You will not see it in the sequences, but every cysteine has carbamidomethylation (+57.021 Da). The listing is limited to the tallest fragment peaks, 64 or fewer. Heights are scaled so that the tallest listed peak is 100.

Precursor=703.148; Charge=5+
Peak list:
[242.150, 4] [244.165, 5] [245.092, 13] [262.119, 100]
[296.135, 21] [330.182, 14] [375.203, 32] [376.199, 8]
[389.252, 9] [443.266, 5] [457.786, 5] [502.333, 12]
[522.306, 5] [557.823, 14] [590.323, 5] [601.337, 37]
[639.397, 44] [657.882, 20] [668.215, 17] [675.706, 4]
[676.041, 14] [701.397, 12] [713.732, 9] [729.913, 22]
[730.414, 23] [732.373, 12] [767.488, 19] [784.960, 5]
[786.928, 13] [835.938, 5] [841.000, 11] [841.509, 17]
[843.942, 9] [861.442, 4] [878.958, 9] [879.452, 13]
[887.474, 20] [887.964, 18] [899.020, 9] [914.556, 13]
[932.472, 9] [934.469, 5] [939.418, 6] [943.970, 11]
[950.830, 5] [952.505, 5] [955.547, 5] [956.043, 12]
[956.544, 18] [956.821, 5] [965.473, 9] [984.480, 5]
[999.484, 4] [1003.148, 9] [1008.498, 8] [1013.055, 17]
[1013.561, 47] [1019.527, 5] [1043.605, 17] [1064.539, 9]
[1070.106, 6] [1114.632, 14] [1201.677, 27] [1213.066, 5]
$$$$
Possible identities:
* FNILGTNTKVMNM[+15.9949]EESNNGSLSAEFKHLTLR 0.50
* FNILGTNTKVM[+15.9949]NMEESNNGSLSAEFKHLTLR 0.45
The peaks do not settle the modification site.
Source protein: Signal transducer and activator of transcription 3 (STAT3, P40763)
Protein positions: 384-414
Taxon: Homo sapiens
Precursor neutral mass: 3510.704 Da
Ion assignments (best match): {"y(3) +TLR": 389.252, "y(4) +L": 502.333, "y(5) +H": 639.397, "y(6) +K": 767.488, "y(7) +F": 914.556, "y(7)(2+)": 457.786, "y(8) +E": 1043.605, "y(8)(2+)": 522.306, "y(9) +A": 1114.632, "y(9)(2+)": 557.823, "y(10) +S": 1201.677, "y(10)(2+)": 601.337, "y(11)(2+) +L": 657.882, "y(12)(2+) +S": 701.397, "y(13)(2+) +G": 729.913, "y(14)(2+) +N": 786.928, "y(15)(2+) +N": 843.942, "y(16)(2+) +S": 887.474, "b(2) +FN": 262.119, "b(3) +I": 375.203, "b(8)": 861.442, "y(16)-NH3(2+)": 878.958, "b(2)-NH3": 245.092, "int NTKV": 443.266, "y(13)(2+) isotope": 730.414, "y(16)-NH3(2+) isotope": 879.452, "y(16)(2+) isotope": 887.964}

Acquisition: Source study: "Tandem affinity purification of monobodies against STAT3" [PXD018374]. The material is from Homo sapiens. The measurements were made on Q Exactive.